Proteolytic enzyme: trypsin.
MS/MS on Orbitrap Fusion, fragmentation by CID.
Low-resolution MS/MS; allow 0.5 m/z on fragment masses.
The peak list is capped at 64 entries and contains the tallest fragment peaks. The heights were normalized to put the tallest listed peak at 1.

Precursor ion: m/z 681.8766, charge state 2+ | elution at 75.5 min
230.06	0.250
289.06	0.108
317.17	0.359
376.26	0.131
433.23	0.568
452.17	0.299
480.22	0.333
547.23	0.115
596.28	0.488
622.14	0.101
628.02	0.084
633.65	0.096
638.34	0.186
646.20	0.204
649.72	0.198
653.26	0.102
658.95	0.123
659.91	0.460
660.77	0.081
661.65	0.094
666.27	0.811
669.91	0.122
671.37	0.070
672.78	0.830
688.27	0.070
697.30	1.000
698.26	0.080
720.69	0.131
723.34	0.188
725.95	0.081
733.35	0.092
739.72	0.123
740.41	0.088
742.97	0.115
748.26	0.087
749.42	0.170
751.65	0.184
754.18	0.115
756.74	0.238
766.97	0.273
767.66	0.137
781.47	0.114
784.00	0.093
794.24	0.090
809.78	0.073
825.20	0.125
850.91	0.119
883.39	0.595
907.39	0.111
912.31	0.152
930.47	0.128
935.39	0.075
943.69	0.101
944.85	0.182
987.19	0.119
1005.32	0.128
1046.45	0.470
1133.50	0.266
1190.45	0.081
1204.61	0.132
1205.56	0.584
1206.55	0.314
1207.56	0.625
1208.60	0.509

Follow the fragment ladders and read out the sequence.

The 2+ precursor ion, m/z 681.8766, has neutral mass 1361.739 Da.

y-ion ladder, read starting at the C-terminus, from H2O plus a proton (19.018):
y1 376.26: +357.24 = K(+229.16)
y2 433.23: +56.97 = G
y3 596.28: +163.05 = Y
y4 697.30: +101.02 = T
y5 883.39: +186.09 = W
y6 1046.45: +163.06 = Y
Last y ion to MH+: 316.30 = S with the terminal +229.16

Start at 1.007 (a proton) and follow the b series from the N-terminus:
b1 317.17: +316.16 = S with the terminal +229.16
b2 480.22: +163.05 = Y
b3 666.27: +186.05 = W
b5 930.47: +264.20 = a mass that would fit T + Y
Last b ion to whole peptide (MH+, less water): 414.27 = a mass that would fit G + K(+229.16)

The peptide [TMT6plex]-SYWTYGK[TMT6plex] is the match, with a theoretical mass of 1361.739 Da.

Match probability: 0.99
Ion assignments: 289.06: a1; 317.17: b1; 376.26: y1; 433.23: y2; 452.17: a2; 480.22: b2; 596.28: y3; 638.34: a3; 666.27: b3; 672.78: precursor-H2O^2; 697.30: y4; 698.26: y4 13C; 883.39: y5; 912.31: b5-H2O; 930.47: b5; 1046.45: y6